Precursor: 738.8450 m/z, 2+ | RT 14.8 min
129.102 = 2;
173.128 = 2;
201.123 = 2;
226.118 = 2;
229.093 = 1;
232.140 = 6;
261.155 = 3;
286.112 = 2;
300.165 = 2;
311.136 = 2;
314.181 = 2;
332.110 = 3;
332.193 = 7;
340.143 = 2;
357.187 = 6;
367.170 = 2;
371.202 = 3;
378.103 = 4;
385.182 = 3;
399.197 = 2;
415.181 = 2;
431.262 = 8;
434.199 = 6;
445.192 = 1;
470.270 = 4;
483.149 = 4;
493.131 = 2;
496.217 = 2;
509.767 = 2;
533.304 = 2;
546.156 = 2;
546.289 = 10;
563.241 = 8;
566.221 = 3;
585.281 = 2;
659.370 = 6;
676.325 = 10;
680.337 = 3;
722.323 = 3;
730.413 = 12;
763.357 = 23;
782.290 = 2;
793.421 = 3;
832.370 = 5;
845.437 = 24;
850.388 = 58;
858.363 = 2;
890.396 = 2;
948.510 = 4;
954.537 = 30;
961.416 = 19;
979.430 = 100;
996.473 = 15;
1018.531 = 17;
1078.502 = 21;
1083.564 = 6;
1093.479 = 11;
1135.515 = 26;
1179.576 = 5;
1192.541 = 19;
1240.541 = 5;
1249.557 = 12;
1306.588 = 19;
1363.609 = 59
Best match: IGGGGGVESSLESDGR - high, 99%
Mods: none
Chemical formula: C58H97N19O26
Calculated mass: 1475.6852 Da
Explained intensity: 64%
Bond coverage: 13 of 15
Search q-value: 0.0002
From protein: Small-subunit processome Utp12 domain-containing protein (PPAR00522_LOCUS497, A0A7S0Y9E1)
Location: 692-707
Measured neutral mass: 1475.675 Da
Order taken from the database: S13-D14, G15-R16
Peak assignments:
129.102 = 2 (?);
173.128 = 2 (SL-CO internal);
201.123 = 2 (SL internal);
226.118 = 2 (?);
229.093 = 1 (GGGG internal);
232.140 = 6 (y2);
261.155 = 3 (?);
286.112 = 2 (?);
300.165 = 2 (?);
311.136 = 2 (?);
314.181 = 2 (?);
332.110 = 3 (ESD internal);
332.193 = 7 (?);
340.143 = 2 (?);
357.187 = 6 (?);
367.170 = 2 (?);
371.202 = 3 (a6);
378.103 = 4 (?);
385.182 = 3 (?);
399.197 = 2 (b6);
415.181 = 2 (?);
431.262 = 8 (?);
434.199 = 6 (y4);
445.192 = 1 (LESD internal);
470.270 = 4 (?);
483.149 = 4 (?);
493.131 = 2 (?);
496.217 = 2 (?);
509.767 = 2 (?);
533.304 = 2 (?);
546.156 = 2 (?);
546.289 = 10 (?);
563.241 = 8 (y5);
566.221 = 3 (?);
585.281 = 2 (?);
659.370 = 6 (?);
676.325 = 10 (y6);
680.337 = 3 (?);
722.323 = 3 (?);
730.413 = 12 (?);
763.357 = 23 (y7);
782.290 = 2 (?);
793.421 = 3 (?);
832.370 = 5 (y8-H2O);
845.437 = 24 (?);
850.388 = 58 (y8);
858.363 = 2 (?);
890.396 = 2 (?);
948.510 = 4 (?);
954.537 = 30 (?);
961.416 = 19 (y9-H2O);
979.430 = 100 (y9);
996.473 = 15 (?);
1018.531 = 17 (?);
1078.502 = 21 (y10);
1083.564 = 6 (?);
1093.479 = 11 (?);
1135.515 = 26 (y11);
1179.576 = 5 (?);
1192.541 = 19 (y12);
1240.541 = 5 (?);
1249.557 = 12 (y13);
1306.588 = 19 (y14);
1363.609 = 59 (y15)

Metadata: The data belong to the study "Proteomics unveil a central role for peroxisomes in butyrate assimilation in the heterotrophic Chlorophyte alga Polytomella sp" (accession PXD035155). The sample comes from Polytomella sp. SAG 198.80. Conditions of this sample: strain: SAG 198.80; material: cells; medium: HAP medium with acetate (1 gC/L); time: exponential growth phase. The protein sample was treated with trypsin for digestion. Source instrument: Q Exactive HF.